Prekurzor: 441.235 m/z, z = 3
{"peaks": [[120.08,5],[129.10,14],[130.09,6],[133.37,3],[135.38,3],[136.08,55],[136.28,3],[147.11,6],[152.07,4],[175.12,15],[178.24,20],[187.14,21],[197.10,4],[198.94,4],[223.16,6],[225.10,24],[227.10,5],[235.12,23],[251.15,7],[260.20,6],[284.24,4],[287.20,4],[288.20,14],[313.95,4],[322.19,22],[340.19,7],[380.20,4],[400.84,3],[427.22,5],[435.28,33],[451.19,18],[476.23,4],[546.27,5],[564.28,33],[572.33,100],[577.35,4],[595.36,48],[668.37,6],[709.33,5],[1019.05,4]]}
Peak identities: 147.11 y1 +K, 260.20 y2 +L, 595.36 y5 +PHT, 225.10 b2 +HS, 451.19 b4 +PE, 564.28 b5 +L, 129.10 y1-18, 130.09 y1-17, 577.35 y5-18, 546.27 b5-18, 709.33 b6-18, 197.10 a2, 340.19 int(PEL), 427.22 int(SPEL), 136.08 imm(Y)
Match: HSPELYPHTLK
Posterior probability: 0.99
Alternatives: none in contention
Matched intensity: 43%; Bonds covered: 6 of 10; Observed mass: 1320.683 Da

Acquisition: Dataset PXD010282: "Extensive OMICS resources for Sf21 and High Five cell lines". Organisms in this study: Spodoptera frugiperda and Trichoplusia ni. Sample details: strain: High Five; material: cells; extract: tryptic peptides, high pH reversed-phase prefractionated; method: MaxQuant Andromeda peak list, HCD FTMS. Digestion was done with trypsin. Charge deconvolution was applied to those fragments whose charge was readable.